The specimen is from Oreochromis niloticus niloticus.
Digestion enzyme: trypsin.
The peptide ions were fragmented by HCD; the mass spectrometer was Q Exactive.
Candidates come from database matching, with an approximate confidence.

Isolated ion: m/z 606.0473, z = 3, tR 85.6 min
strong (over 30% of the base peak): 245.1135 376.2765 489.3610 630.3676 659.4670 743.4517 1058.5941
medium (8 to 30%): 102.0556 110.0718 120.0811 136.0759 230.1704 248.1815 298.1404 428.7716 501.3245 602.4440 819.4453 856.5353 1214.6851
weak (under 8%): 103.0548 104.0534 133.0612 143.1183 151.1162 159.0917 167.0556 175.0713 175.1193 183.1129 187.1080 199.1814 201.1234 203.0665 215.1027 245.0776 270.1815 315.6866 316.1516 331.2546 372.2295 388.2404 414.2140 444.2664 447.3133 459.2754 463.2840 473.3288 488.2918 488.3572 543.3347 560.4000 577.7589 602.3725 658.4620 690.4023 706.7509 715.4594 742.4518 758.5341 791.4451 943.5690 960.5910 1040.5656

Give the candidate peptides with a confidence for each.
1. [TMT6plex]-GTIEILSDVGLIK[TMT6plex] | high, 99%

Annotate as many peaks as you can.
- y(1), 376.2765
- y(2), 489.3610
- y(3), 602.4440
- y(4), 659.4670
- y(5), 758.5341
- y(7), 960.5910
- b(2), 388.2404
- b(3), 501.3245
- b(4), 630.3676
- b(5), 743.4517
- b(6), 856.5353
- b(7), 943.5690
- b(8), 1058.5941
- b(10), 1214.6851
- y(6)-NH3^2, 428.7716
- a(3), 473.3288
- a(4), 602.3725
- a(5), 715.4594
- internal SD-CO, 175.0713
- internal LS-H2O, 183.1129
- internal DV-CO, 187.1080
- internal LS, 201.1234
- internal SD, 203.0665
- internal DV, 215.1027
- internal VGL, 270.1815
- internal LSD-H2O, 298.1404
- internal LSD, 316.1516
- imm. E, 102.0556
- whole tag, 230.1704

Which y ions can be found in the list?
y1, y2, y3, y4, y5 and y7.

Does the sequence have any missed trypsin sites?
There are none.

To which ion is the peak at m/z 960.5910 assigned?
For m/z 960.5910, the assignment is y(7): the last 7 residues (SDVGLIK), charge 1+.